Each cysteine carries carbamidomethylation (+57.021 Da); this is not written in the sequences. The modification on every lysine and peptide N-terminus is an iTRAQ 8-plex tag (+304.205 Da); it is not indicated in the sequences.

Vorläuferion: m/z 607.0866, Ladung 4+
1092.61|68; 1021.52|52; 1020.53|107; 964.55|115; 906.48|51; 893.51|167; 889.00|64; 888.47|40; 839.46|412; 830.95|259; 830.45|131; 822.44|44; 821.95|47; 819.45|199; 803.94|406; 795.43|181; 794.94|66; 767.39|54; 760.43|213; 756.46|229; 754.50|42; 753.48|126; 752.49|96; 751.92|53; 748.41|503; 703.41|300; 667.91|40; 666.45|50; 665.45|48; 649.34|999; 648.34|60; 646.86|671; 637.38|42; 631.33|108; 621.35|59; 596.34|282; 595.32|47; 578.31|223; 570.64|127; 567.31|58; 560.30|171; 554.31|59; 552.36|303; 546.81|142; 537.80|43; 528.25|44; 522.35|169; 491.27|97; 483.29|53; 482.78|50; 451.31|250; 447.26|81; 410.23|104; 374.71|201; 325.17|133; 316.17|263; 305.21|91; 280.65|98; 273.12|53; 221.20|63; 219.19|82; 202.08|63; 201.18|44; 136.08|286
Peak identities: 451.31: y1+ +K, 552.36: y2+ +T, 756.46: y4+ +GF, 893.51: y5+ +H, 447.26: y5++, 964.55: y6+ +A, 482.78: y6++, 1092.61: y7+ +Q, 546.81: y7++, 596.34: y8++ +V, 646.86: y9++ +T, 703.41: y10++ +L, 760.43: y11++ +N, 803.94: y12++ +S, 839.46: y13++ +A, 889.00: y14++ +V, 491.27: b2+ +GE, 578.31: b3+ +S, 649.34: b4+ +A, 748.41: b5+ +V, 819.45: b6+ +A, 906.48: b7+ +S, 1020.53: b8+ +N, 537.80: y7-H2O++, 751.92: y11-NH3++, 794.94: y12-H2O++, 795.43: y12-NH3++, 830.45: y13-H2O++, 830.95: y13-NH3++, 560.30: b3-H2O+, 631.33: b4-H2O+, 888.47: b7-H2O+, 202.08: SN internal, 273.12: ASN internal
ID: GESAVASNLTVQAHGFTK
Conf.: firm, 99%
Elemental formula: C92[13C]14H173N29[15N]2O33
Calculated monoisotopic mass: 2424.3222 Da
Explained intensity: 73%
Cleavages seen: 15 of 17
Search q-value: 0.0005
Protein match: Large ribosomal subunit protein uL15/eL18 domain-containing protein (PTTT1_LOCUS48190, A0A8J9X6P0)
Location: 123-140
Protein's organism: Phaeodactylum tricornutum

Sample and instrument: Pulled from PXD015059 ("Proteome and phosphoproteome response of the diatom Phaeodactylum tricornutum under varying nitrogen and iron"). Taxonomy: Phaeodactylum tricornutum. Conditions of this sample: material: cells. Protein cleavage by trypsin. Instrument: LTQ Orbitrap Velos.